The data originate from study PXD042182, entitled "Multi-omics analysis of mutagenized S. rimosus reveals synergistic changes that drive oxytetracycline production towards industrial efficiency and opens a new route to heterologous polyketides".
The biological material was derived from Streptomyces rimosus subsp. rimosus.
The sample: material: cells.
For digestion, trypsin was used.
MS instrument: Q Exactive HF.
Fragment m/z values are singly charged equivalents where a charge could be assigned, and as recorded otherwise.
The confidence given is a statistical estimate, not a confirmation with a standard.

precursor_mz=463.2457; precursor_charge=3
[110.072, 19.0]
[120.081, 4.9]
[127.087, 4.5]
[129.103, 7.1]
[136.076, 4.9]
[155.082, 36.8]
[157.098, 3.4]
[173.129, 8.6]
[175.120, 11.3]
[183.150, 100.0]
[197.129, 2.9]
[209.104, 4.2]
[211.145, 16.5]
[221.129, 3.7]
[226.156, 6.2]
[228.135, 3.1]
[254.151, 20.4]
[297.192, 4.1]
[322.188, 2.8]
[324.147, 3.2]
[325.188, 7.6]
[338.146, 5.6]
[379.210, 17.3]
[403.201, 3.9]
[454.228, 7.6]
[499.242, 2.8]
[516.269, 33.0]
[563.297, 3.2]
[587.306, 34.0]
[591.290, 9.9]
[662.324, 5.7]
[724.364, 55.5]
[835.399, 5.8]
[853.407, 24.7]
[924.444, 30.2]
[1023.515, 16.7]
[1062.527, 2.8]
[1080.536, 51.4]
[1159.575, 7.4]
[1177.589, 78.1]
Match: PIPGVAEHAHGFR
Certainty: 0.99
Alternative assignments: none
Modified residues: none | Mass error: -0.3 ppm | Matched intensity: 93% | Bond coverage: 11 of 12 | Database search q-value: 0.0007 | From protein: NADH dehydrogenase (ndh, A0ABY3YU93) | Protein's organism: Streptomyces rimosus | Cleavage: one end was not made by the enzyme | Order not shown by the fragments: P1-I2
Ions assigned: 183.150 = a2 | 1177.589 = y11 | 724.364 = y6 | 1080.536 = y10 | 155.082 = int. PG | 587.306 = y5 | 516.269 = y4 | 924.444 = y8 | 853.407 = y7 | 254.151 = int. PGV | 110.072 = imm H | 379.210 = y3 | 1023.515 = y9 | 211.145 = b2 | 175.120 = y1 | 591.290 = int. PGVAEH | 325.188 = int. PGVA | 454.228 = int. PGVAE | 1159.575 = y11-H2O | 129.103 = int. GV-CO | 835.399 = y7-H2O | 338.146 = int. AEH | 120.081 = imm F | 127.087 = int. PG-CO | 209.104 = int. HA | 157.098 = int. GV | 228.135 = int. GVA | 499.242 = y4-NH3 | 322.188 = y2 | 1062.527 = y10-H2O